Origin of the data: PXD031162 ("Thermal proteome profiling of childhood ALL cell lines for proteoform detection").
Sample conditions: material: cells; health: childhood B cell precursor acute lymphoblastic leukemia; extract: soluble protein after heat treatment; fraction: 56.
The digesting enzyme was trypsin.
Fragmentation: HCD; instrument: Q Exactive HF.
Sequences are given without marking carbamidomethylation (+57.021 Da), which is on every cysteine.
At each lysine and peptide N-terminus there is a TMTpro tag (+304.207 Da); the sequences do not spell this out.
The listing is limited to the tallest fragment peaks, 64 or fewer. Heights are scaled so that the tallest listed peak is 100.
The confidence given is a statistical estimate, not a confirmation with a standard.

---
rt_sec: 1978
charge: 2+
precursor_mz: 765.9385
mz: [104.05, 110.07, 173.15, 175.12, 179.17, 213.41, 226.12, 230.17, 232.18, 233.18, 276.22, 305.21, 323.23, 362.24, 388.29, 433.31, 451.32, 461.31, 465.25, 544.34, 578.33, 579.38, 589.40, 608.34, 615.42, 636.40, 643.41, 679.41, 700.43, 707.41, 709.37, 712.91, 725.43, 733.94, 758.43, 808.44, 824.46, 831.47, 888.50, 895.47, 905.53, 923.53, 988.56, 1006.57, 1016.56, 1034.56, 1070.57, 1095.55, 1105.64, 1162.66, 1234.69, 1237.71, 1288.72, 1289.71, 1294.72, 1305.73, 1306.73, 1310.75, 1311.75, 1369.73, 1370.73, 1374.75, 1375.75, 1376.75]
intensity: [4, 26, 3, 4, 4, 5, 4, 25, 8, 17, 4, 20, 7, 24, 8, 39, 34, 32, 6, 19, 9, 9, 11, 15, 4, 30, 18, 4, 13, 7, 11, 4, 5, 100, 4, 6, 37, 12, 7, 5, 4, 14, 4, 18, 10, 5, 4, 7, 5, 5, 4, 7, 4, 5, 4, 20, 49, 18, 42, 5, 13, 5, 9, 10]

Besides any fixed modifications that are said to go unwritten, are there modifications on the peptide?
Yes, modified as follows: oxidation on M3.

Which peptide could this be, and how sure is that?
{"GVM(+15.99)VGMGQK": "confident"}

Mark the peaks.
451.32 y1
579.38 y2
636.40 y3
824.46 y5
923.53 y6
1070.57 y7
362.24 b1
461.31 b2
608.34 b3
707.41 b4
895.47 b6
1006.57 y7-CH4SO
1105.64 y8-CH4SO
544.34 b3-CH4SO
643.41 b4-CH4SO
700.43 b5-CH4SO
831.47 b6-CH4SO
888.50 b7-CH4SO
1016.56 b8-CH4SO
433.31 a2
679.41 a4
733.94 parent-CH4SO++
104.05 Imm-M
305.21 intact tag

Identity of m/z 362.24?
Identity of m/z 362.24: b1 - the first residue (G), charge 1+.

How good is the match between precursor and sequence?
The computed m/z is 765.9350; the error is therefore +4.5 ppm.